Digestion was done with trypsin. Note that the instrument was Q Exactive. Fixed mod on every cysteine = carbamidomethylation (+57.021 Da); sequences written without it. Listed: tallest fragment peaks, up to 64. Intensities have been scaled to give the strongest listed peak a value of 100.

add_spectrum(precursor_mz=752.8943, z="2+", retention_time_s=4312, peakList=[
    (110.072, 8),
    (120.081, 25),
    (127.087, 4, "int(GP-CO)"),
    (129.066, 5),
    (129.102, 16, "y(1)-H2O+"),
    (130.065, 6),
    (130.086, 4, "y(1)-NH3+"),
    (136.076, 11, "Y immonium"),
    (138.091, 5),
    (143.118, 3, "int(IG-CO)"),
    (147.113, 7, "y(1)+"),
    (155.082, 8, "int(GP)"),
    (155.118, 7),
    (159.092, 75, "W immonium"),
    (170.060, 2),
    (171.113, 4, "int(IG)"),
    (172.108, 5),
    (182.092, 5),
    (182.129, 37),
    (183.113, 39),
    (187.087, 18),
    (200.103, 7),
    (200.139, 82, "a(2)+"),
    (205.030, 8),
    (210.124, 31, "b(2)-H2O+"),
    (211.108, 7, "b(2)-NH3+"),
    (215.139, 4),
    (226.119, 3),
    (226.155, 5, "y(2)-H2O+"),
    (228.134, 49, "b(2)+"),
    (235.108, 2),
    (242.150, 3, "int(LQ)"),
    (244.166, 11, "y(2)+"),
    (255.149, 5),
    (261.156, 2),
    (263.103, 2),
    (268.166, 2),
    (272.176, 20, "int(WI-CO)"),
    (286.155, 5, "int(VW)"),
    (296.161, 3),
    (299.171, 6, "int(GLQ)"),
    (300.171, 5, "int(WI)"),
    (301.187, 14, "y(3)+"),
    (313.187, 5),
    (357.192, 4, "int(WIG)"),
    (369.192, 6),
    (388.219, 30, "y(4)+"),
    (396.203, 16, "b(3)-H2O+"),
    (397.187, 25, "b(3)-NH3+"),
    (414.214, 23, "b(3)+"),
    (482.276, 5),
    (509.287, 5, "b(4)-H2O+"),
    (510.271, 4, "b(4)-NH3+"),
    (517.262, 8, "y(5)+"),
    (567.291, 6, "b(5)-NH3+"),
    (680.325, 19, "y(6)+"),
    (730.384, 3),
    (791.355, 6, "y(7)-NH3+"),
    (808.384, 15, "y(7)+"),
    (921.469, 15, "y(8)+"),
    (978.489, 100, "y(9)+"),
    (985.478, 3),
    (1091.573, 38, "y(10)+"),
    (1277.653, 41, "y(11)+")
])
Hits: {"QVWIGLQYESGPK": "99%"}
Precursor neutral mass: 1503.774 Da